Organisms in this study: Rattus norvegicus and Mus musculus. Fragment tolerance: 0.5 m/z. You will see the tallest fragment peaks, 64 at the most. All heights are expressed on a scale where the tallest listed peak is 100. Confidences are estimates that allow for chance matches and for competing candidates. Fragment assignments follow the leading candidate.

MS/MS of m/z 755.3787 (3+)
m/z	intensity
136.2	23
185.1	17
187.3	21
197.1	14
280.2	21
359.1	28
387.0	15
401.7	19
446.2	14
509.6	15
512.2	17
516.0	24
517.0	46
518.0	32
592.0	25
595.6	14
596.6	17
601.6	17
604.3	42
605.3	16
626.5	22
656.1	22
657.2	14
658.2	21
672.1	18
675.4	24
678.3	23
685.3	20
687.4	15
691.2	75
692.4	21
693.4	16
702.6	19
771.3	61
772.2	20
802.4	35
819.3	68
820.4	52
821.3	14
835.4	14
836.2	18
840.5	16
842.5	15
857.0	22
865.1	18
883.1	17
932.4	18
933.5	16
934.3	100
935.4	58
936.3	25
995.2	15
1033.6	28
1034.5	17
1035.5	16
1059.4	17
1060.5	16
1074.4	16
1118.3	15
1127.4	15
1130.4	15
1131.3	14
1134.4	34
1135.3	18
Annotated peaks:
mz,ion
359.1,y3
446.2,y4
604.3,y6
691.2,y7
819.3,y8
932.4,y9
1033.6,y10
1134.4,y11
197.1,b2
771.3,b8
934.3,b9
1130.4,b11
517.0,y5 or y10^2+
605.3,y6 isotope
692.4,y7 isotope
772.2,b8 isotope
935.4,b9 isotope
1135.3,y11 isotope
Sequence: VPDGIM[+15.9949]AAYPVTTLQSSASPSR
Probability: 99%
Lower-ranked matches: none in contention
Mods: oxidation on M6
Formula: C97H158N26O34S
Error: -0.5 ppm
Matched intensity: 43%
Bonds covered: 11 of 21
Measured neutral mass: 2263.114 Da